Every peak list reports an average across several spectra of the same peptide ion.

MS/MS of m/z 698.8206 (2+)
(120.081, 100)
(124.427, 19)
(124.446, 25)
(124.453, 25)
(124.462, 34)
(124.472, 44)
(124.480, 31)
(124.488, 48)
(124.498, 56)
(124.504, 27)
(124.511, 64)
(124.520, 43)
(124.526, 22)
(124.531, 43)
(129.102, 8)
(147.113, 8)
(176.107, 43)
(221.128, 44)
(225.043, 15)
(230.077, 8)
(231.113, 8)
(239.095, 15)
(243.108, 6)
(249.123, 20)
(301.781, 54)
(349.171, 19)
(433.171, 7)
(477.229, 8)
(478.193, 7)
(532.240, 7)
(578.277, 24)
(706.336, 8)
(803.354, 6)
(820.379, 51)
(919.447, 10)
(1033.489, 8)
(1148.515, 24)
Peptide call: FTDNVNQTQSDK
Confidence in the match: 99%
Molecular formula: C57H89N17O24
Bond coverage: 9 of 11
Source protein: Uncharacterized oxidoreductase YbbO (ybbO, P0AFP4)
Species: Escherichia coli
Interpreted peaks: imm F = 120.081, y1-H2O = 129.102, y1 = 147.113, a2 = 221.128, b2-H2O = 231.113, b2 = 249.123, y3 = 349.171, y4 = 477.229, b4 = 478.193, y5 = 578.277, y6 = 706.336, y7-NH3 = 803.354, y7 = 820.379, y8 = 919.447, y9 = 1033.489, y10 = 1148.515

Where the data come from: The material is from Escherichia coli. These are HCD spectra.